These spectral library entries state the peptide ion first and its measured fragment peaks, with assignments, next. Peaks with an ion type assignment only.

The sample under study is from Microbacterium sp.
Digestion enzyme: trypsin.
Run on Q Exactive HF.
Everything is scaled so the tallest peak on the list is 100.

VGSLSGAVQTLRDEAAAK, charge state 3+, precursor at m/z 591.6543
127.050 5 int. GS-H2O
129.102 100 a2
130.086 51 y1-NH3
145.061 26 int. GS
147.113 81 y1
157.097 97 b2
200.139 7 y2-H2O
201.124 32 y2-NH3
216.098 25 int. SGA
218.149 55 y2
226.118 56 b3-H2O
228.135 9 int. VQ
244.129 87 b3
289.187 27 y3
339.204 9 b4-H2O
360.224 19 y4
489.267 23 y5
708.869 7 y14++
760.395 6 y7
974.529 21 y9
1084.577 8 y10-H2O
1102.586 23 y10
1329.712 6 y13
Confidence: 0.99